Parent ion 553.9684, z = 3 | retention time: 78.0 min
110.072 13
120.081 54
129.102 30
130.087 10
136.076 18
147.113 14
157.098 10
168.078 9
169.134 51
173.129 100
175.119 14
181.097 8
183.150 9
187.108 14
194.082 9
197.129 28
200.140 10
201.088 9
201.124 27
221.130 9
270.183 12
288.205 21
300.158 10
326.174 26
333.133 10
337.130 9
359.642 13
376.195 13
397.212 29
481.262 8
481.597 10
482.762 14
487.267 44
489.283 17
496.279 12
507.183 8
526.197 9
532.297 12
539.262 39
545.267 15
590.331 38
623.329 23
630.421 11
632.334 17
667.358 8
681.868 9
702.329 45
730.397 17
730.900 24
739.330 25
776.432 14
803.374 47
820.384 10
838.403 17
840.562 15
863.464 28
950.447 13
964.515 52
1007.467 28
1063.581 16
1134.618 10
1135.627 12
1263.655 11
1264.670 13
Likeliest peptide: TVPVEAVTSK[Carboxymethyl]TSNIR
ID confidence: more likely than not, 75%
Next best: nothing close
Labelled peaks:
m/z 175.119: y1
m/z 288.205: y2
m/z 489.283: y4
m/z 590.331: y5
m/z 776.432: y6
m/z 863.464: y7
m/z 964.515: y8
m/z 482.762: y8++
m/z 1063.581: y9
m/z 532.297: y9++
m/z 1134.618: y10
m/z 1263.655: y11
m/z 632.334: y11++
m/z 681.868: y12++
m/z 730.397: y13++
m/z 487.267: y13+++
m/z 201.124: b2
m/z 623.329: y11-H2O++
m/z 173.129: a2
m/z 270.183: a3
m/z 300.158: internal VEA
m/z 326.174: internal PVE
m/z 397.212: internal PVEA
m/z 496.279: internal PVEAV
m/z 730.900: y13++ iso1
m/z 1135.627: y10 iso1
m/z 1264.670: y11 iso1

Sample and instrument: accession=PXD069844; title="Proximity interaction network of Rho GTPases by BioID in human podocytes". The sample originates from Homo sapiens. The proteins underwent trypsin digestion. The peptides were measured on Orbitrap Fusion.